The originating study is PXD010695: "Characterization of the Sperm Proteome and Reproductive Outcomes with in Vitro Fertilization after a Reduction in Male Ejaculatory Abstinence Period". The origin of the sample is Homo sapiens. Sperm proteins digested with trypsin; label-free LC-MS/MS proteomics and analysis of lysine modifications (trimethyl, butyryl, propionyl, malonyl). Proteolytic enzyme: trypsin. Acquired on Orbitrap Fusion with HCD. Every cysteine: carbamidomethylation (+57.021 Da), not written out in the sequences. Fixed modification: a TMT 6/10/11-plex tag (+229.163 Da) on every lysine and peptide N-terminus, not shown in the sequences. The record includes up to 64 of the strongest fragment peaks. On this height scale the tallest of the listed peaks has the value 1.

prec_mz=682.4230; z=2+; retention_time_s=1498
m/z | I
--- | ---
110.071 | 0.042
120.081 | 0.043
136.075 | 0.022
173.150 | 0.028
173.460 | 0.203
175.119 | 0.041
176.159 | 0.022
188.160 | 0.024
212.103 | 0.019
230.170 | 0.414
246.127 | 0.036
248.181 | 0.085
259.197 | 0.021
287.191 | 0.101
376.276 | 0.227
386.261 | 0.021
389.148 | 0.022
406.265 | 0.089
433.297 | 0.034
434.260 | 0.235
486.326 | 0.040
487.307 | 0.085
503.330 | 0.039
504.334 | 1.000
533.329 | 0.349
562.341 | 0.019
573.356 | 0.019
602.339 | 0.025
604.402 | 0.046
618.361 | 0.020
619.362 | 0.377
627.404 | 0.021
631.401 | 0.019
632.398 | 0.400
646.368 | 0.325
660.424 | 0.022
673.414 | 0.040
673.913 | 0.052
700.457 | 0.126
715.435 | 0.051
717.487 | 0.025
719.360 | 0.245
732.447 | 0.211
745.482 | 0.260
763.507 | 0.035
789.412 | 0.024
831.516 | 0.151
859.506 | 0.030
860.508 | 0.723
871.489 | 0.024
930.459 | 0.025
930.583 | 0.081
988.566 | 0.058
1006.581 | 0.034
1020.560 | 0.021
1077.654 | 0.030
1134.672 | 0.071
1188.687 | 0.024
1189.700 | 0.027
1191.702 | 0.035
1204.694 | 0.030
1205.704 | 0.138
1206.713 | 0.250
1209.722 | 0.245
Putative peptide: IEFLQQK (confidence 80%); alternatively something else (confidence 20%)
Precursor neutral mass: 1362.831 Da
Peak assignments: 120.081: immonium F, 230.170: intact tag, 376.276: y1, 486.326: y2-H2O, 487.307: y2-NH3, 504.334: y2, 619.362: b3, 632.398: y3, 673.414: precursor-H2O^2, 673.913: precursor-NH3^2, 732.447: b4, 745.482: y4, 860.508: b5, 988.566: b6